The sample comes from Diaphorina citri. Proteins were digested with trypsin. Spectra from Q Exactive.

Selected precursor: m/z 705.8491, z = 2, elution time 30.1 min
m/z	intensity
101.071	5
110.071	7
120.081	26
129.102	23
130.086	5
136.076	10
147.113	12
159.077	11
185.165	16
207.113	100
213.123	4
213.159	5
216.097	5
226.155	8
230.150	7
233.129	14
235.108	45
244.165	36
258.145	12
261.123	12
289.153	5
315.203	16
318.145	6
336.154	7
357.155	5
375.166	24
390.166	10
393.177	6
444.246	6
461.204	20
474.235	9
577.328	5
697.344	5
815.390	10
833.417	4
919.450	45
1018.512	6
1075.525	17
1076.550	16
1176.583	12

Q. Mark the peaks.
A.
| m/z | ion |
|---|---|
| 147.113 | y1 +K |
| 244.165 | y2 +P |
| 315.203 | y3 +A |
| 444.246 | y4 +E |
| 919.450 | y8 |
| 1018.512 | y9 +V |
| 1075.525 | y10 +G |
| 1176.583 | y11 +T |
| 235.108 | b2 +SF |
| 336.154 | b3 +T |
| 393.177 | b4 +G |
| 129.102 | y1-H2O |
| 130.086 | y1-NH3 |
| 226.155 | y2-H2O |
| 815.390 | y7-NH3 |
| 318.145 | b3-H2O |
| 375.166 | b4-H2O |
| 474.235 | b5-H2O |
| 207.113 | a2 |
| 697.344 | precursor-NH3(2+) |
| 159.077 | TG internal |
| 216.097 | SQ internal |
| 233.129 | PY-CO internal |
| 258.145 | TGV internal |
| 261.123 | PY internal |
| 390.166 | PYE internal |
| 461.204 | PYEA internal |
| 101.071 | immonium Q |
| 120.081 | immonium F |
| 136.076 | immonium Y |

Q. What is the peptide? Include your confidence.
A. SFTGVSQPYEAPK
Match probability: 0.99
Alternatives: none close

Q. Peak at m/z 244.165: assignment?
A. The identity of the m/z 244.165 peak is y2: the last 2 residues (PK), charge 1+.

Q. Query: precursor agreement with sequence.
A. The calculated value is m/z 705.8486, and the resulting error is +0.7 ppm.

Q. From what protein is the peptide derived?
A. Bifunctional 3'-phosphoadenosine 5'-phosphosulfate synthase-like (LOC103517628, A0A3Q0JAI0), residues 92 to 104; number of other genes with the same peptide: 1.